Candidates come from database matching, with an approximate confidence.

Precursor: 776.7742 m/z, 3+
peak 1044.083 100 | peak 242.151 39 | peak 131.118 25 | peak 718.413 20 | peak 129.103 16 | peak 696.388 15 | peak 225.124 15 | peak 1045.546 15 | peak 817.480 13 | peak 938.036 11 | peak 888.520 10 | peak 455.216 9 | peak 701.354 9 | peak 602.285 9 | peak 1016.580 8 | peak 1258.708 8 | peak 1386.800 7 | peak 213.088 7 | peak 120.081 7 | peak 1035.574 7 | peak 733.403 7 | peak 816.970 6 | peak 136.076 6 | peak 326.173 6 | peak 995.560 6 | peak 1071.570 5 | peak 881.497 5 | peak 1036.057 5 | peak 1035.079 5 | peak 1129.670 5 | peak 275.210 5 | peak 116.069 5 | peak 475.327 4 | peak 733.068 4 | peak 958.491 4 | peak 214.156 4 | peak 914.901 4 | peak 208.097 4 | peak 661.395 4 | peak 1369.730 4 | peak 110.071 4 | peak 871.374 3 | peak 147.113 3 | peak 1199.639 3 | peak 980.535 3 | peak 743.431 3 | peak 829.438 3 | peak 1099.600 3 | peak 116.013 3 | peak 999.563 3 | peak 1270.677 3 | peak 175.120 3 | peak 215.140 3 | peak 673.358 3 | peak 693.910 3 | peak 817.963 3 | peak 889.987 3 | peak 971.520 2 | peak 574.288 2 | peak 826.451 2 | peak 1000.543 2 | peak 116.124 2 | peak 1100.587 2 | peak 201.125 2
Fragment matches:
120.08  imm F
129.10  y1-H2O
147.11  y1
201.13  int SL
213.09  int PD
214.16  a2
225.12  b2-NH3
242.15  b2
275.21  y2
326.17  int PDL
455.22  int PDLE
475.33  y4
602.29  int PDLEF
661.40  y6
693.91  y13(2+)
696.39  y19(3+)
701.35  int PDLEFV
718.41  y7
743.43  y14(2+)
816.97  y15(2+)
817.48  y8
881.50  y16(2+)
888.52  y9
938.04  y17(2+)
995.56  y18(2+)
999.56  y10-NH3
1016.58  y10
1035.08  y19-H2O(2+)
1035.57  y19-NH3(2+)
1044.08  y19(2+)
1099.60  y20-NH3(2+)
1129.67  y11
1199.64  b10
1258.71  y12
1386.80  y13
Interpretation: IQPDLEFVKELQAVGGESLKK
Assignment confidence: secure, 99%
PTMs: none | Formula: C105H174N26O33 | Theoretical neutral mass: 2327.2737 Da | Error: +11.6 ppm | Intensity explained: 74% | Bonds covered: 17 of 20 | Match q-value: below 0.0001 | Source protein: Heterodisulfide reductase, transmembrane subunit, putative (DVU_0850, Q72DS9) | Species: Nitratidesulfovibrio vulgaris | Neutral mass: 2327.301 Da | Order not shown by the fragments: I1-Q2, G16-E17, S18-L19

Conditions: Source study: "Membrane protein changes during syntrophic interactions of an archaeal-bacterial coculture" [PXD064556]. The study's record names Nitratidesulfovibrio vulgaris str. Hildenborough and Methanococcus maripaludis S2. Sample conditions: material: whole cells; medium: CCMA medium, anaerobic, 37 °C; time: stationary phase. The proteins underwent trypsin digestion. Fragmentation: HCD; instrument: Orbitrap Exploris 480.